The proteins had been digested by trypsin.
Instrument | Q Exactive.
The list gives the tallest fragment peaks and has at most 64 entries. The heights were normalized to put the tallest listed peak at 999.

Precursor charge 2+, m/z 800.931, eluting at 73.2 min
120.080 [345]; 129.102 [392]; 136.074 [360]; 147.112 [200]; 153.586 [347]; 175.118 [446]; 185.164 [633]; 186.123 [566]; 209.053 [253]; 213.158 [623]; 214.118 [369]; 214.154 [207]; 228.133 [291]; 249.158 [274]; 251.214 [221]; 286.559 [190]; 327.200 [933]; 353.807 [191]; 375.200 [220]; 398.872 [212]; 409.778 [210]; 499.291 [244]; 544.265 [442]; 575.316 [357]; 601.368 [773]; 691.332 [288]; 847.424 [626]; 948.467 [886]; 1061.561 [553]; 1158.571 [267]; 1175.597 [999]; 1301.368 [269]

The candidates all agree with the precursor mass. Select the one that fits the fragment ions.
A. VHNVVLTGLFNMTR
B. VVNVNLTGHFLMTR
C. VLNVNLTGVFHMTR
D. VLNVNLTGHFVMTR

C. Matches among the b and y ions: 1 for A, 1 for B, 9 for C and 7 for D.

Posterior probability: 99%
Fragment matches: imm F 120.080, y_1 175.118, a_2 185.164, NV-CO internal 186.123, b_2 213.158, NV internal 214.118, LN internal 228.133, b_3 327.200, y_4 544.265, y_5 691.332, y_7 847.424, y_8 948.467, y_9 1061.561, y_10-NH3 1158.571, y_10 1175.597